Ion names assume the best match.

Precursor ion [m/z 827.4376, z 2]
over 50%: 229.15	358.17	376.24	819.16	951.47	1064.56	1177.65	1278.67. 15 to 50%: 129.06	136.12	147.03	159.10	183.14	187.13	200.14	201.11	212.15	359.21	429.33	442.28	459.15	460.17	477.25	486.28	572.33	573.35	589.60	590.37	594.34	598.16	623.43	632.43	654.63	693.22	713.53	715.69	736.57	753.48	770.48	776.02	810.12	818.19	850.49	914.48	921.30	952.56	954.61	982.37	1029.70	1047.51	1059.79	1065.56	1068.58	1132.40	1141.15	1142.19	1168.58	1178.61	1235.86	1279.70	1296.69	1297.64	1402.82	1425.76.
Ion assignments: 147.03 -> y1+, 358.17 -> y3+, 429.33 -> y4+, 486.28 -> y5+, 623.43 -> y6+, 850.49 -> y8+, 951.47 -> y9+, 1064.56 -> y10+, 1177.65 -> y11+, 589.60 -> y11++, 1278.67 -> y12+, 1425.76 -> y13+, 713.53 -> y13++, 770.48 -> y14++, 229.15 -> b2+, 376.24 -> b3+, 477.25 -> b4+, 1168.58 -> b10+, 1296.69 -> b12+, 129.06 -> y1-H2O+, 1047.51 -> y10-NH3+, 212.15 -> b2-NH3+, 459.15 -> b4-H2O+, 572.33 -> b5-H2O+, 818.19 -> p-H2O++, 952.56 -> y9+ 13C, 1065.56 -> y10+ 13C, 1178.61 -> y11+ 13C, 1279.70 -> y12+ 13C
Best match: NNFTLLTNLHGAPNK [99%]
Formula: C73H116N22O22 | Calculated mass: 1652.8635 Da | Error: -1.7 ppm | Matched intensity: 61% | Cleavages seen: 12 of 14 | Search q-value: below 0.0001

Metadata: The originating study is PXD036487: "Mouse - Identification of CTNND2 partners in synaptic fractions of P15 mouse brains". This sample is of Mus musculus origin. The study seeks binding partners of the synaptic protein CTNND2 (delta-catenin) in developing synapses. Synaptic membrane fractions from postnatal day 15 mouse brains were immunoprecipitated with an anti-CTNND2 antibody or control rabbit IgG, and the bound proteins were identified by LC-MS/MS. Conditions of this sample: strain: Swiss; material: brain synaptic membrane fraction; time: postnatal day 15. Protein cleavage by trypsin. Fragment spectra were generated by HCD and measured on Orbitrap Fusion. Fragment tolerance: 0.5 m/z.